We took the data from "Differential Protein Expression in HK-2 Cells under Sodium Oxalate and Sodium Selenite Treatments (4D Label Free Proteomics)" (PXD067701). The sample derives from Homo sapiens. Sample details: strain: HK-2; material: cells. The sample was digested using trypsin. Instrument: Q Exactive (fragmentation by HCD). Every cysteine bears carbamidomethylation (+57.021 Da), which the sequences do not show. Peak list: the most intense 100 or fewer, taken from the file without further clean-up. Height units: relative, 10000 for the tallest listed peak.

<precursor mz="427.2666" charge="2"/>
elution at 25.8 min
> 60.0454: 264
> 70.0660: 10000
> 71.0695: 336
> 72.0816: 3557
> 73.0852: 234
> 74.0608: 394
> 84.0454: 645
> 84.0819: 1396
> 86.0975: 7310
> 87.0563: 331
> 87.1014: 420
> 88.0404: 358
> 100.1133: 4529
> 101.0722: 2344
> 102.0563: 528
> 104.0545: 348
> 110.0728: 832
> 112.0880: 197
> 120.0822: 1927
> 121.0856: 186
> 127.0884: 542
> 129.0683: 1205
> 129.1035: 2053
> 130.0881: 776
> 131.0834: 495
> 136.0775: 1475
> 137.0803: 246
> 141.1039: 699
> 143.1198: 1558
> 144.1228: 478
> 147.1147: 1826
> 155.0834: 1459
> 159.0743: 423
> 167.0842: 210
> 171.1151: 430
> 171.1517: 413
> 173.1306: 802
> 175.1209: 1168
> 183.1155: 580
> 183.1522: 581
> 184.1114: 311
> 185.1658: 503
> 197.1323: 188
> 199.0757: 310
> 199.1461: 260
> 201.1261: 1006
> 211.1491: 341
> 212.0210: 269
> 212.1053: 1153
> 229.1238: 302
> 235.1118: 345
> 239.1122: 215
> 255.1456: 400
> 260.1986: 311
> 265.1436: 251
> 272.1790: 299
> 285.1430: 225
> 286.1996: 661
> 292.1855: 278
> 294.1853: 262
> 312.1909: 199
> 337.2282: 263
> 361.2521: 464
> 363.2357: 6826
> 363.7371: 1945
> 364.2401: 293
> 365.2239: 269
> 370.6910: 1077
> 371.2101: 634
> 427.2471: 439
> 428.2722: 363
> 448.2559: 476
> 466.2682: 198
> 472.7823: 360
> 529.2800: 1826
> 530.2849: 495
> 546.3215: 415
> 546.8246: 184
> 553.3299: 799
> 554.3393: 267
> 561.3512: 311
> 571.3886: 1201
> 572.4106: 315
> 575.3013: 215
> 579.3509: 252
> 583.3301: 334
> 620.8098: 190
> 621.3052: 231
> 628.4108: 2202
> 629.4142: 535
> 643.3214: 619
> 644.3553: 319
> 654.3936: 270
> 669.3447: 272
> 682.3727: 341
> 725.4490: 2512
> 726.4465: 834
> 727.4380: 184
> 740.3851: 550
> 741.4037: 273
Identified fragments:
147.11 y1 +K
260.20 y2 +L
361.25 y3 +T
571.39 y5 +PL
286.20 y5++
628.41 y6 +G
725.45 y7 +P
363.24 y7++
129.07 b2 +GA
129.10 y1-H2O
130.09 y1-NH3
101.07 a2
127.09 internal PG-CO
155.08 internal PG
365.22 internal PGPL
466.27 internal PGPLT
70.07 immonium P
74.06 immonium T
84.08 immonium K-NH3
86.10 immonium L/I
71.07 immonium P M+1
87.10 immonium L/I M+1
363.74 y7++ M+1
364.24 y7++ M+2
629.41 y6 M+1
726.45 y7 M+1
Candidates, best first:
1. GAPGPLTLK - good
Chemical formula: C39H68N10O11 | Mass error: +13.7 ppm | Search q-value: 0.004 | Termini: one end was not made by the enzyme | Order not shown by the fragments: G1-A2, P5-L6